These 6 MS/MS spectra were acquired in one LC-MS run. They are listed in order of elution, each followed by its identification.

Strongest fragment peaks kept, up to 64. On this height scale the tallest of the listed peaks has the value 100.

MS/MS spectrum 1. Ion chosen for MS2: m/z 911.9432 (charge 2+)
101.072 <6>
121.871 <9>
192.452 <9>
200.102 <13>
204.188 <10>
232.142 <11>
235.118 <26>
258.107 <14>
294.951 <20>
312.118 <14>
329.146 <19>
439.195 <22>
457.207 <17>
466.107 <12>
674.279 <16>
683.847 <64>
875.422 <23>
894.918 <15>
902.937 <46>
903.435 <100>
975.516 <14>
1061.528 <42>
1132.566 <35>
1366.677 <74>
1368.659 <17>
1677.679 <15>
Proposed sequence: QEAQPHASVSQSNNLGR - good, 90%
Modified residues: none; Theoretical neutral mass: 1821.8718 Da; Intensity explained: 82%; Cleavages seen: 7 of 16
Peak labels: 232.142 is y2 | 875.422 is y8 | 1061.528 is y10 | 1132.566 is y11 | 1366.677 is y13 | 683.847 is y13^2 | 258.107 is b2 | 329.146 is b3 | 457.207 is b4 | 312.118 is b3-17 | 439.195 is b4-18 | 674.279 is b6-17 | 101.072 is a1 | 902.937 is precursor-18^2 | 903.435 is precursor-17^2 | 200.102 is AQ internal | 235.118 is PH internal

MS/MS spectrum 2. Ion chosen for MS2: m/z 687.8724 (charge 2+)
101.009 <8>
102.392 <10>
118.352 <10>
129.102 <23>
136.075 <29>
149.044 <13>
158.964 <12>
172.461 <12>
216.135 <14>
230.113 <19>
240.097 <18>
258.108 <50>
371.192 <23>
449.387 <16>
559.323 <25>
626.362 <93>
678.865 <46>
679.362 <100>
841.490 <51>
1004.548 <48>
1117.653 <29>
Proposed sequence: QEIYSKPGSLPR - good, 90%
Modified residues: none; Theoretical neutral mass: 1373.7303 Da; Intensity explained: 79%; Cleavages seen: 4 of 11
Peak labels: 626.362 is y6 | 841.490 is y8 | 1004.548 is y9 | 559.323 is y10^2 | 258.108 is b2 | 371.192 is b3 | 240.097 is b2-18 | 230.113 is a2 | 678.865 is precursor-18^2 | 679.362 is precursor-17^2 | 216.135 is SK internal | 136.075 is imm. Y

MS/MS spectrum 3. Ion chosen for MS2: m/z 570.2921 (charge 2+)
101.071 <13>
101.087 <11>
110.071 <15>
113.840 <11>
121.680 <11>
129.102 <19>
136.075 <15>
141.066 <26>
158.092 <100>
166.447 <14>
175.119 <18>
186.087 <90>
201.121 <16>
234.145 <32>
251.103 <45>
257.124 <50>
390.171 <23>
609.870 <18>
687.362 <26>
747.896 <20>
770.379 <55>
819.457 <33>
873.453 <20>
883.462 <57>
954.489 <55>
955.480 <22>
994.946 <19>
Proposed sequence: NAAIM(+15.99)EIFSK - good, 90%
Modified residues: oxidation on M5; Theoretical neutral mass: 1138.5692 Da; Intensity explained: 62%; Cleavages seen: 4 of 9
Peak labels: 234.145 is y2 | 770.379 is y6 | 883.462 is y7 | 954.489 is y8 | 186.087 is b2 | 257.124 is b3 | 129.102 is y1-18 | 819.457 is y7-64 | 158.092 is a2 | 390.171 is IM(+15.99)E internal

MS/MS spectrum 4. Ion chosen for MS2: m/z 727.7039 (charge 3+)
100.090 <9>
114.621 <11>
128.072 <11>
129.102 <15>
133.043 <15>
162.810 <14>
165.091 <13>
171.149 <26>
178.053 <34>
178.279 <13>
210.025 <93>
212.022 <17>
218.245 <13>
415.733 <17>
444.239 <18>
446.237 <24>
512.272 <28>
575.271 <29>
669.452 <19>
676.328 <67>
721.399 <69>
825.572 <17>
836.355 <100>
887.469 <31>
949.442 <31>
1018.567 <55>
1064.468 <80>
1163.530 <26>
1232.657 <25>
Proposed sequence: VVSGHLQPSLVDLC(+57.02)TEAAER - good, 90%
Modified residues: carbamidomethylation on C14; Theoretical neutral mass: 2180.0896 Da; Intensity explained: 68%; Cleavages seen: 8 of 19; Protein's organism: Xenopus laevis
Peak labels: 446.237 is y4 | 575.271 is y5 | 676.328 is y6 | 836.355 is y7 | 949.442 is y8 | 1064.468 is y9 | 1163.530 is y10 | 721.399 is b7 | 1018.567 is b10 | 1232.657 is b12 | 887.469 is b9-18 | 444.239 is b9-18^2 | 171.149 is a2 | 512.272 is PSLVD internal | 133.043 is imm. C(cam)

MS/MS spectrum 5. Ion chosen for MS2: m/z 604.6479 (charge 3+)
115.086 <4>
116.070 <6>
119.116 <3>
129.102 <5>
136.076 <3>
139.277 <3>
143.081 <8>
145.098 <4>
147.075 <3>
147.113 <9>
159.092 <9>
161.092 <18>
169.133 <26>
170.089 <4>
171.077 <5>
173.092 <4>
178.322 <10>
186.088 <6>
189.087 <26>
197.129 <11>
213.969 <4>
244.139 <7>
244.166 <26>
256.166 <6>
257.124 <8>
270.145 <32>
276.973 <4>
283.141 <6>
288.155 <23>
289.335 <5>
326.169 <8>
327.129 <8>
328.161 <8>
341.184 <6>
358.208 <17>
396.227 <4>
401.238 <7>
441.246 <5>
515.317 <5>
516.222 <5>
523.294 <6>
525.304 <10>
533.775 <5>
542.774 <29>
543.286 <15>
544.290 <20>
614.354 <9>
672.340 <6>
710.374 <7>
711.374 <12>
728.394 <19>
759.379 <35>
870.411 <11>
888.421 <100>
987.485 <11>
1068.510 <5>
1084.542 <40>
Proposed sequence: TSVLAAANPVESQWNPK - firm, 99%
Modified residues: none; Theoretical neutral mass: 1810.9214 Da; Intensity explained: 83%; Cleavages seen: 13 of 16
Peak labels: 147.113 is y1 | 244.166 is y2 | 358.208 is y3 | 544.290 is y4 | 672.340 is y5 | 759.379 is y6 | 888.421 is y7 | 987.485 is y8 | 1084.542 is y9 | 542.774 is y9^2 | 189.087 is b2 | 288.155 is b3 | 401.238 is b4 | 614.354 is b7 | 728.394 is b8 | 129.102 is y1-18 | 341.184 is y3-17 | 328.161 is y5-17^2 | 870.411 is y7-18 | 533.775 is y9-18^2 | 171.077 is b2-18 | 270.145 is b3-18 | 525.304 is b6-18 | 711.374 is b8-17 | 161.092 is a2 | 115.086 is AA-28 internal | 143.081 is AA internal | 169.133 is PV-28 internal | 186.088 is AN internal | 197.129 is PV internal | 256.166 is LAA internal | 257.124 is AAN internal | 283.141 is ANP internal | 326.169 is PVE internal | 516.222 is SQWN internal | 159.092 is imm. W

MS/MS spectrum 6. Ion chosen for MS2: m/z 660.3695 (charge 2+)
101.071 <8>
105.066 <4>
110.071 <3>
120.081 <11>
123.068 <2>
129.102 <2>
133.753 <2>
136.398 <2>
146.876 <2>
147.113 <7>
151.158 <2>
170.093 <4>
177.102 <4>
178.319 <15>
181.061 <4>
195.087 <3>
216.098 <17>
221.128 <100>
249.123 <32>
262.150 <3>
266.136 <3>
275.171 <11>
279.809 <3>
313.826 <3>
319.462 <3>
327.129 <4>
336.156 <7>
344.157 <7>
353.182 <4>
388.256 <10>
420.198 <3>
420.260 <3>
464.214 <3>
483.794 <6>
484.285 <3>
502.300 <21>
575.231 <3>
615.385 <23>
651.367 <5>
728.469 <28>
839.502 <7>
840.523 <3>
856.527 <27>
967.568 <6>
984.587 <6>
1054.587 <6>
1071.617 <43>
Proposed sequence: TFSQQLLNLGAK - firm, 99%
Modified residues: none; Theoretical neutral mass: 1318.7245 Da; Intensity explained: 82%; Cleavages seen: 9 of 11
Peak labels: 147.113 is y1 | 275.171 is y3 | 388.256 is y4 | 502.300 is y5 | 615.385 is y6 | 728.469 is y7 | 856.527 is y8 | 984.587 is y9 | 1071.617 is y10 | 249.123 is b2 | 336.156 is b3 | 464.214 is b4 | 129.102 is y1-18 | 839.502 is y8-17 | 967.568 is y9-17 | 484.285 is y9-17^2 | 1054.587 is y10-17 | 221.128 is a2 | 651.367 is precursor-18^2 | 216.098 is SQ internal | 344.157 is SQQ internal | 101.071 is imm. Q | 120.081 is imm. F

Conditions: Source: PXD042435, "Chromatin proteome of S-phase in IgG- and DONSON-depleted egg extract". The sample is from Xenopus laevis. The sample: material: egg extract replicating chromatin; fraction: band 06. Enzyme used for proteolysis: trypsin. MS instrument: Orbitrap Fusion Lumos.